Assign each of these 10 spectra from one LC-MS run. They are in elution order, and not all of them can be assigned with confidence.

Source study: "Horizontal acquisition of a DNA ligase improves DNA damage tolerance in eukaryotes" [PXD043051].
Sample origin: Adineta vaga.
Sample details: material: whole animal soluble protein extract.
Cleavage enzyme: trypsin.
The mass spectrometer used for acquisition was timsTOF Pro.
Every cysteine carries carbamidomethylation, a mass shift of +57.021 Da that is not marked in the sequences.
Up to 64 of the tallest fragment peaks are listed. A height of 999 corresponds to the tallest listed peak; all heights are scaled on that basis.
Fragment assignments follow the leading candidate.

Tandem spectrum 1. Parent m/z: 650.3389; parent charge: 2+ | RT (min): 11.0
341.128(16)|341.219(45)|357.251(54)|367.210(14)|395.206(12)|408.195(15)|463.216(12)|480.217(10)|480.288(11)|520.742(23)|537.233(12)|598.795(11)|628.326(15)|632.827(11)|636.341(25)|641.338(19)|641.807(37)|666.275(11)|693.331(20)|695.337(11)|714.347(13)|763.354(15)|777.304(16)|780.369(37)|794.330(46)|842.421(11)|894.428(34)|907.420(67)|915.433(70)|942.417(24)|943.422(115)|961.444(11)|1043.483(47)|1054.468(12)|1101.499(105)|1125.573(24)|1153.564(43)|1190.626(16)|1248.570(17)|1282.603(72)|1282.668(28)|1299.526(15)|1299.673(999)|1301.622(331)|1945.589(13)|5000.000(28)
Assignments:
357.251  y3
463.216  b8-H2O(2+)
520.742  b9(2+)
641.338  p-H2O(2+)
693.331  b6
780.369  b7
915.433  a8
943.422  b8
1125.573  a10
1153.564  b10
1299.673  p
What it could be:
  YRGQTSSYPIK, probability 0.90
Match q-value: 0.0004

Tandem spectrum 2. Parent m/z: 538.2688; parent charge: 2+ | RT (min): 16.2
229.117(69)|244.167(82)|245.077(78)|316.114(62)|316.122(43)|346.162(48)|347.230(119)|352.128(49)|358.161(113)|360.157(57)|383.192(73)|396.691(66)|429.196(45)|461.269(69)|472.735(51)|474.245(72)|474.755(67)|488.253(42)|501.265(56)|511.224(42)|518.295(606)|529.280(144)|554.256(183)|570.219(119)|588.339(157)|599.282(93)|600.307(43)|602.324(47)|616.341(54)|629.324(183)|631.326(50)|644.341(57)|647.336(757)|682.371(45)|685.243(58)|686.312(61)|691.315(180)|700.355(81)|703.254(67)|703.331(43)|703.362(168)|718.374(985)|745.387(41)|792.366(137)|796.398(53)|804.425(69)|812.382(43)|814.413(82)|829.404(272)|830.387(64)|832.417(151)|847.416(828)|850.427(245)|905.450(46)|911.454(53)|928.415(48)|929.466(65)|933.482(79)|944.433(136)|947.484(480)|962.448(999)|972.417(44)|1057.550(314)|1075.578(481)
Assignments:
229.117  b2
245.077  internal-DE
316.114  internal-DEA
347.230  y3
358.161  b3
429.196  b4
461.269  y4
501.265  y5-NH3
518.295  y5
629.324  y6-H2O
647.336  y6
700.355  y7-H2O
718.374  y7
829.404  y8-H2O
830.387  y8-NH3
847.416  y8
944.433  y9-H2O
962.448  y9
What it could be:
  LDEAEGNSLK, probability 0.99
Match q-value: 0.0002

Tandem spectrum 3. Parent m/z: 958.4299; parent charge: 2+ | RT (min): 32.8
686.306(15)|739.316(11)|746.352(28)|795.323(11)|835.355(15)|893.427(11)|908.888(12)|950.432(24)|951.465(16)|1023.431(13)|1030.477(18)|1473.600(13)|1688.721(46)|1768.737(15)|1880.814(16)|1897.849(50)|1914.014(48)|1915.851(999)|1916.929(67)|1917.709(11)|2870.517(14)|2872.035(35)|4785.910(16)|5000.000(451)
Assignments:
686.306  b6
739.316  b7-H2O
746.352  y6
795.323  y13(2+)
893.427  y7
908.888  y15(2+)
1023.431  b9
1030.477  y8
1688.721  y14
1915.851  p
What it could be:
  VQVDEDAEHFHMETTK, probability 0.90
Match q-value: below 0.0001

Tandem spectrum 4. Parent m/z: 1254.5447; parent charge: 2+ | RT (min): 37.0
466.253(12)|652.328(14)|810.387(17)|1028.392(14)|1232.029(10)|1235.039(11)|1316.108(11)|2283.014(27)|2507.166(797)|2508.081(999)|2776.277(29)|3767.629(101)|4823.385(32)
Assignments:
652.328  b6
810.387  b8
2508.081  p
What it could be:
  LGWHASGTYSHIDSTGGSNGGCMR, probability 0.30
  LGWHASGTYSHLDSTGGSNGGCMR, probability 0.30

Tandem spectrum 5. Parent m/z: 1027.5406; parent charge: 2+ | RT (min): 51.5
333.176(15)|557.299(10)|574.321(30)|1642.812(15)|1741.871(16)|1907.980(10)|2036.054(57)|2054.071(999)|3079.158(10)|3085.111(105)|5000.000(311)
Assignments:
333.176  y3
557.299  y5-NH3
574.321  y5
1907.980  b18
2054.071  p
What it could be:
  ISLVGTGCNHQTLVQLADK, probability 0.60

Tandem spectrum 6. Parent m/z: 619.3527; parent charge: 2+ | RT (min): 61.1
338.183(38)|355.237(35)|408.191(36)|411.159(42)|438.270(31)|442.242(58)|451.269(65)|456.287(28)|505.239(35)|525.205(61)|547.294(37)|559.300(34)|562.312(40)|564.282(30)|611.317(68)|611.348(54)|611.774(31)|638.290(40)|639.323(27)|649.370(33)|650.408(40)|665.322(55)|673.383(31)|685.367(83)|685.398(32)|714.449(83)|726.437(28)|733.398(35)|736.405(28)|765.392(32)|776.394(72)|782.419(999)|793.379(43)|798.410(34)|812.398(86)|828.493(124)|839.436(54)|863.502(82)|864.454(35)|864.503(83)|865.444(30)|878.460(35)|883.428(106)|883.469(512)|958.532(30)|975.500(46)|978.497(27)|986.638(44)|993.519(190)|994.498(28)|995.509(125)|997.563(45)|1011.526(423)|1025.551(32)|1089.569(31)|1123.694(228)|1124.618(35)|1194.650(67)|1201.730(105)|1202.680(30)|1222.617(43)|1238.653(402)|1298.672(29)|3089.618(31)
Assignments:
338.183  y2
355.237  b3
438.270  b4-H2O
442.242  y7(2+)
451.269  y3
456.287  b4
685.367  y5
765.392  y6-NH3
782.419  y6
865.444  y7-H2O
883.469  y7
993.519  y8-H2O
994.498  y8-NH3
1011.526  y8
1124.618  y9
What it could be:
  LLQTPSFLYR, probability 0.50
  ILQTPSFLYR, probability 0.50

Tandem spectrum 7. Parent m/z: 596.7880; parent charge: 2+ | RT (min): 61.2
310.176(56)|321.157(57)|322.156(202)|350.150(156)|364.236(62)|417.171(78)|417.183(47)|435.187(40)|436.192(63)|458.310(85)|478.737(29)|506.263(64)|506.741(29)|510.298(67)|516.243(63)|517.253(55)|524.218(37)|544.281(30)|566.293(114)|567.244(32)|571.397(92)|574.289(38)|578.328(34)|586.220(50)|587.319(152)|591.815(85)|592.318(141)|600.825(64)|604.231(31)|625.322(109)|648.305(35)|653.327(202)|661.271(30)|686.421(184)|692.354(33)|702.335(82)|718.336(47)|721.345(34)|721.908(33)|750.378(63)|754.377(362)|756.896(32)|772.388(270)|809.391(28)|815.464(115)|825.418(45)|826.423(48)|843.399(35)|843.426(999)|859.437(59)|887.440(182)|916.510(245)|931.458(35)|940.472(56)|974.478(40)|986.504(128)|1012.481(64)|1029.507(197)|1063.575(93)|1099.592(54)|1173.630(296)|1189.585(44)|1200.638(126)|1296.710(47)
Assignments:
310.176  y2
322.156  a2
350.150  b2
435.187  internal-AFDT
506.741  y8-NH3(2+)
510.298  y4
625.322  y5
754.377  y6-H2O
772.388  y6
825.418  y7-H2O
843.426  y7
1012.481  y8-NH3
1029.507  y8
What it could be:
  YWAFDTVYK, probability 0.99
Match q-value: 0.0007
Probable co-eluting peptide: QFTEDLIGLR [z=2] - y4 458.310, y5 571.397, y6 686.421, y7 815.464, y8 916.510, y9 1063.575

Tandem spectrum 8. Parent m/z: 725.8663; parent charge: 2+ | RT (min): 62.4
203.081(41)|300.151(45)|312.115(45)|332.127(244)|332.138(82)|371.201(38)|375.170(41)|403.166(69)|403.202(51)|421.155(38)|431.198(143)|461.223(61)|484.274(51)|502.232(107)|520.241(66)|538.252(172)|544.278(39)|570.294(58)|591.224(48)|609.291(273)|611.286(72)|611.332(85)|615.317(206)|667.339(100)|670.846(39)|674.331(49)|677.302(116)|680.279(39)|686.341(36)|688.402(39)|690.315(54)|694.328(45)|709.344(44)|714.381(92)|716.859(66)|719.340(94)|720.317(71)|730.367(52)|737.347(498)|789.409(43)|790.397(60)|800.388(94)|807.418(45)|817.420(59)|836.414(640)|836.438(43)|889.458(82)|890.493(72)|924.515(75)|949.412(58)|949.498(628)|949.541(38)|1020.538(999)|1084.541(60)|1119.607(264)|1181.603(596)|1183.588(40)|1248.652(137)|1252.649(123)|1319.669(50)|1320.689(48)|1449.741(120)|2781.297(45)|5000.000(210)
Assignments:
203.081  b2
332.127  b3
403.202  a4
431.198  b4
502.232  b5
520.241  y4-H2O
538.252  y4
609.291  y5
615.317  b6
714.381  b7
716.859  p-H2O(2+)
719.340  y6-H2O
720.317  y6-NH3
737.347  y6
836.414  y7
949.498  y8
1020.538  y9
1119.607  y10
1248.652  y11
1319.669  y12
What it could be:
  MAEVALVQAEFDK, probability 0.99
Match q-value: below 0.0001

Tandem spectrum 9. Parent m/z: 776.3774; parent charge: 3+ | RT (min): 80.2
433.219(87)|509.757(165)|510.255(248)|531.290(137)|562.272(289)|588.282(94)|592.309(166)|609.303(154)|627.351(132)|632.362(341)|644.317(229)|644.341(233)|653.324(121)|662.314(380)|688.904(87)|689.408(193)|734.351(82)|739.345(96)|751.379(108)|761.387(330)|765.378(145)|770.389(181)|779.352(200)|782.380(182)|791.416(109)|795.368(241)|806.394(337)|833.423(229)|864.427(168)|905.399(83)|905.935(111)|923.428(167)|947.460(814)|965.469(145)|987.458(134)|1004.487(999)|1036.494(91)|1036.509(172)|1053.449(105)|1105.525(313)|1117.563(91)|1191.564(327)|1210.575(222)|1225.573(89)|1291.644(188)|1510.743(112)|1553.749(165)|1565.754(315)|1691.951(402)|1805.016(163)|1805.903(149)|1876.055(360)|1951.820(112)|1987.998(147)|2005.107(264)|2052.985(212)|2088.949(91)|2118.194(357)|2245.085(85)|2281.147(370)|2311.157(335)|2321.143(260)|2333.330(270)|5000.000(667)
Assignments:
509.757  b10-H2O(2+)
562.272  b11(2+)
644.341  b6
653.324  b13-H2O(2+)
739.345  b15-NH3(2+)
770.389  p-H2O(3+)
833.423  y7
864.427  b8
947.460  y8
965.469  b9
987.458  y9-NH3
1004.487  y9
1036.509  b10
1105.525  b11-H2O
1117.563  y10
1210.575  b12
1291.644  y12
1565.754  b16
What it could be:
  RGTDTIYGTASSLGNAVDELMR, probability 0.90
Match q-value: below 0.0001

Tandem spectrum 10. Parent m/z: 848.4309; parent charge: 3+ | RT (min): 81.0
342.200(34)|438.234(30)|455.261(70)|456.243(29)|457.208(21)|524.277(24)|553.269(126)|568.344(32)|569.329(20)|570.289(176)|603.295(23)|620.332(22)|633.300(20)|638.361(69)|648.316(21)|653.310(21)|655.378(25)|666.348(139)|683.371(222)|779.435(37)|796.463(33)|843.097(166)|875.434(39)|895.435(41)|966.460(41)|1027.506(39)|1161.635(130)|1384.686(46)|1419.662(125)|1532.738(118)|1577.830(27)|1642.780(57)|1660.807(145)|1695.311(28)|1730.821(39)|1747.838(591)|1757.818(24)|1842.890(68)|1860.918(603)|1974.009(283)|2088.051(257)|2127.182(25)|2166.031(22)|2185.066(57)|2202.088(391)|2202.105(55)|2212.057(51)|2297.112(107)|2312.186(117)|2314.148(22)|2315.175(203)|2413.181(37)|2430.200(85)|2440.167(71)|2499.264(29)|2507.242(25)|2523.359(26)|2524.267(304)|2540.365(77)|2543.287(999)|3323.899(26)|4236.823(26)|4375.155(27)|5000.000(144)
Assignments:
438.234  b4-NH3
455.261  b4
553.269  y4
653.310  y11(2+)
895.435  y7
966.460  y8
1419.662  y12
1532.738  y13
1577.830  b14
1730.821  y15-H2O
1974.009  b18-NH3
2185.066  y19-H2O
2413.181  y21-NH3
2430.200  y21
2543.287  p
What it could be:
  LNINNLLSELNTTHAQVDQYSR, probability 0.85
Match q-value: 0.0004; Protein: Uncharacterized protein (BJG266_LOCUS14907, A0A814NRM3)